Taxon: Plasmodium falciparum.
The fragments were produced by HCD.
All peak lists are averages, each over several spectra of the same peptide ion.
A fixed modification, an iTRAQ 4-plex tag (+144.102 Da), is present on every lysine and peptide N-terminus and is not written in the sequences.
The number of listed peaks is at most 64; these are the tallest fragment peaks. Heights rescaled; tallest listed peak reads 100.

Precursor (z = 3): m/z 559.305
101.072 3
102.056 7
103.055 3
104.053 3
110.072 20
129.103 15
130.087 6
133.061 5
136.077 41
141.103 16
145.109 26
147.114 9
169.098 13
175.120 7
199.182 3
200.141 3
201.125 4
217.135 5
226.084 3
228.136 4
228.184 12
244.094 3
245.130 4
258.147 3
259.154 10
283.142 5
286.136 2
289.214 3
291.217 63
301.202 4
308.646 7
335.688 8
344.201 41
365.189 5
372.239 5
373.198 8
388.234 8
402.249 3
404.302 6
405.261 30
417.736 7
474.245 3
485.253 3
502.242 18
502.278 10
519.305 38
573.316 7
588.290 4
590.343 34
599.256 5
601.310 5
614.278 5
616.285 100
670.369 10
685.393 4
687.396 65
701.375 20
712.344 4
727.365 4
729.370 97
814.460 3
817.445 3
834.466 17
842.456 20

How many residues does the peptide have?
The peptide has 12 residues.

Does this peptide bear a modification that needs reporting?
Negative.

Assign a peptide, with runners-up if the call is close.
NNENLIFPANNK
ID confidence: confident

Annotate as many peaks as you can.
[(102.06, "immonium E"), (141.10, "internal PA-CO"), (145.11, "whole tag"), (169.10, "internal PA"), (200.14, "internal NL-CO"), (217.14, "internal FP-CO"), (226.08, "internal NE-H2O"), (228.14, "internal NL"), (244.09, "internal NE"), (245.13, "internal FP"), (259.15, "b1"), (283.14, "internal PAN"), (291.22, "y1"), (335.69, "y5-NH3(2+)"), (344.20, "y5(2+)"), (373.20, "b2"), (388.23, "y2-NH3"), (405.26, "y2"), (417.74, "y6(2+)"), (474.25, "a3"), (502.24, "b3"), (502.28, "y3-NH3"), (519.31, "y3"), (573.32, "y4-NH3"), (588.29, "a4"), (590.34, "y4"), (599.26, "b4-NH3"), (616.29, "b4"), (670.37, "y5-NH3"), (687.40, "y5"), (701.38, "a5"), (712.34, "b5-NH3"), (729.37, "b5"), (814.46, "a6"), (817.45, "y6-NH3"), (834.47, "y6"), (842.46, "b6")]

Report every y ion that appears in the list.
y1, y2, y3, y4, y5 and y6.

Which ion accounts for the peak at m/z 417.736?
m/z 417.736 is y6(2+): the last 6 residues (FPANNK), charge 2+.